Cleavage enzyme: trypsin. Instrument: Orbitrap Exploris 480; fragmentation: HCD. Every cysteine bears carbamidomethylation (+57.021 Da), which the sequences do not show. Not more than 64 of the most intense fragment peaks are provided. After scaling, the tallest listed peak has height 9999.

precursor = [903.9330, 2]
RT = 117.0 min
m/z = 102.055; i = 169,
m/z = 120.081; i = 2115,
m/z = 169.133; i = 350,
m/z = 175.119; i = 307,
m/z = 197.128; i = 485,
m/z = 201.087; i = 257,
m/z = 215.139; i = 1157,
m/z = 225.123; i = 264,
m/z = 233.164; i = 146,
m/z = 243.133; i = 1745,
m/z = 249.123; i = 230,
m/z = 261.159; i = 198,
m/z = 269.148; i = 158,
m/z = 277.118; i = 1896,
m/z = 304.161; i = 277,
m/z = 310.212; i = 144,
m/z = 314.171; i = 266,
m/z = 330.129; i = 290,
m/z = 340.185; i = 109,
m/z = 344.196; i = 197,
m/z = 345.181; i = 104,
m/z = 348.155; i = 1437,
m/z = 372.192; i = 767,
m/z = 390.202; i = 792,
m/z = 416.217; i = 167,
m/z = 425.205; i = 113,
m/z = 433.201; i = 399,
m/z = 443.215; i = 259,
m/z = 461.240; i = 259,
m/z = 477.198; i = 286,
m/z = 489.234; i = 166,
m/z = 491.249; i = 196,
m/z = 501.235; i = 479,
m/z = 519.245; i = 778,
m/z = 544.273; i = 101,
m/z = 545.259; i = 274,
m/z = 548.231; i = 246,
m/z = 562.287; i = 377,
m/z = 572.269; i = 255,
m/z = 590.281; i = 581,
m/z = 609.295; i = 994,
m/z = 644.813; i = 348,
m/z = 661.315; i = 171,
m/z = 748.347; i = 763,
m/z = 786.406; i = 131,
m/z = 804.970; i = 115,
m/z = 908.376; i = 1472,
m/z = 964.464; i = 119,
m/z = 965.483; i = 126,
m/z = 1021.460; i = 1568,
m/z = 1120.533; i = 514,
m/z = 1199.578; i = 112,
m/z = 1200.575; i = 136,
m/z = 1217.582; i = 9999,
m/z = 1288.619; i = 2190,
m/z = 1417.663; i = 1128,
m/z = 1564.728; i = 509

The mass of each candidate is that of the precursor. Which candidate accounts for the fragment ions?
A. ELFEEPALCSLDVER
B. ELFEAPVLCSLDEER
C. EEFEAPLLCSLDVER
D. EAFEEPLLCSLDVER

Option: B; peptide: ELFEAPVLCSLDEER.

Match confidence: near certain
Ion assignments: 175.119 [y1], 304.161 [y2], 433.201 [y3], 548.231 [y4], 661.315 [y5], 748.347 [y6], 908.376 [y7], 1021.460 [y8], 1120.533 [y9], 1217.582 [y10], 609.295 [y10(2+)], 1288.619 [y11], 644.813 [y11(2+)], 1417.663 [y12], 1564.728 [y13], 243.133 [b2], 390.202 [b3], 519.245 [b4], 590.281 [b5], 786.406 [b7], 1199.578 [y10-18], 225.123 [b2-18], 372.192 [b3-18], 501.235 [b4-18], 572.269 [b5-18], 102.055 [a1], 215.139 [a2], 491.249 [a4], 562.287 [a5], 169.133 [internal-PV-28], 197.128 [internal-PV], 201.087 [internal-EA], 233.164 [internal-LF-28], 249.123 [internal-FE-28], 261.159 [internal-LF], 277.118 [internal-FE], 310.212 [internal-PVL], 348.155 [internal-FEA], 461.240 [internal-LFEA], 120.081 [Imm-F], 1200.575 [y10-18 M+1]